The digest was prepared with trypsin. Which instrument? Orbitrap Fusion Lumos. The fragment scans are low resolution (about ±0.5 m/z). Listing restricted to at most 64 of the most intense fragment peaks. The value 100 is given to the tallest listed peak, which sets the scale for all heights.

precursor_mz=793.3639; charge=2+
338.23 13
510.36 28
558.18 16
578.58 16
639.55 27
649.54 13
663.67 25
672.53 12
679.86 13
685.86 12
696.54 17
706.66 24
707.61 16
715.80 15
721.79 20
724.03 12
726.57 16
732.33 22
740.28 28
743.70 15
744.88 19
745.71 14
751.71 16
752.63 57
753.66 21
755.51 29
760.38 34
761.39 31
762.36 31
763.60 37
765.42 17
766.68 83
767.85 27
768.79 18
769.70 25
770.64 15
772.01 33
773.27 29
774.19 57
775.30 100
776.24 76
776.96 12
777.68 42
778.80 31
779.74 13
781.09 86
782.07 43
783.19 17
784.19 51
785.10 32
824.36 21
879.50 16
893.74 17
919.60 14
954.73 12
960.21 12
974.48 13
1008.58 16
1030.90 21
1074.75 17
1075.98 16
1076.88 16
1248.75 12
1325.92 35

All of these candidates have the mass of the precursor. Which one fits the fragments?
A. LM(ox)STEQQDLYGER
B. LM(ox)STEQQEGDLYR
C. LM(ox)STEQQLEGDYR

C fits best.

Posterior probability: 95%
Peaks accounted for: y2 (338.23); y4 (510.36); y5 (639.55); y6 (752.63); y8 (1008.58); y11 (1325.92); y11++ (663.67); b5 (578.58); b6 (706.66); b11 (1248.75); parent-H2O++ (784.19); y6 13C (753.66)